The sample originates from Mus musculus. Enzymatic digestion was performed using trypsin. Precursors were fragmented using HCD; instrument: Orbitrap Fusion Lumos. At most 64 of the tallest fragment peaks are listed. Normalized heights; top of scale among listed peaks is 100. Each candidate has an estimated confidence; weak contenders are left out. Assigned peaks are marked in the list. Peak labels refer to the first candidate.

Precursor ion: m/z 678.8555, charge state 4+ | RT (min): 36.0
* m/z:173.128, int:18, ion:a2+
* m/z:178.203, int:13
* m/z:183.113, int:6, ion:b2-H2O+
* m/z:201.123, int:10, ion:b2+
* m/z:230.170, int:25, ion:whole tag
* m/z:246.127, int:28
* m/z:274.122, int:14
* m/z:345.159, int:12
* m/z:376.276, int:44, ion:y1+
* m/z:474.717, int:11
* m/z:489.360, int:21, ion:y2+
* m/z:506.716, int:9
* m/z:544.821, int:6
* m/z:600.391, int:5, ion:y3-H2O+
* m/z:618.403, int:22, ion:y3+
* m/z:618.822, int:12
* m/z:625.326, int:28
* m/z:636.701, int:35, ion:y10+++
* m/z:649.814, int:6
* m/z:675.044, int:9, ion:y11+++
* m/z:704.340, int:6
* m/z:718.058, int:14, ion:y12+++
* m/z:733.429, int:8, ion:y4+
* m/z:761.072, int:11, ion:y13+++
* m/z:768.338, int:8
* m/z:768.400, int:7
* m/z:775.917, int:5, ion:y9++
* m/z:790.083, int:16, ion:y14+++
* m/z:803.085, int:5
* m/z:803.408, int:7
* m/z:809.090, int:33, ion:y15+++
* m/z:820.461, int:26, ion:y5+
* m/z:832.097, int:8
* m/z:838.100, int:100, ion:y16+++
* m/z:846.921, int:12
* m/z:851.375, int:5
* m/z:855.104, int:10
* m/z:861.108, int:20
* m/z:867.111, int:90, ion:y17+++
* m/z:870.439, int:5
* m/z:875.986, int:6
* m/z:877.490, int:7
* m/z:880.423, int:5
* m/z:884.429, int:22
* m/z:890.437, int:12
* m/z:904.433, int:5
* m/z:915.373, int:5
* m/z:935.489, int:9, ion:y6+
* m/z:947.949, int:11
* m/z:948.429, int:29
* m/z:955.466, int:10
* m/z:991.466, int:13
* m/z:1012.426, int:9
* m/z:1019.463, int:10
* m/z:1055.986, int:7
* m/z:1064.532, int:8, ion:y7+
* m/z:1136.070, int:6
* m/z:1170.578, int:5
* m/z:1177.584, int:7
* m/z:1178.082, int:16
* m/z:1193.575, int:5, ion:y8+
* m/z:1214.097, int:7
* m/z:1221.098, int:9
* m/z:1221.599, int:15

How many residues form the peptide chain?
Residue count: 18.

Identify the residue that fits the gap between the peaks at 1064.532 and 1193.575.
It works out to 129.043, which fits glutamate (E) (residue mass 129.043).

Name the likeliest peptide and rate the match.
LSSGSEEDK[+229.1629]K[+229.1629]EEDSDEIK[+229.1629] 99%

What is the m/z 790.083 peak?
The annotation at m/z 790.083 is y14+++, which stands for the last 14 residues (SEEDKKEEDSDEIK), charge 3+.

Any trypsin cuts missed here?
Missed sites: 2, after K9 and K10.

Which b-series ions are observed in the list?
b2.

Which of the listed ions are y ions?
y1, y2, y3, y4, y5, y6, y7, y8, y9, y10, y11, y12, y13, y14, y15, y16 and y17.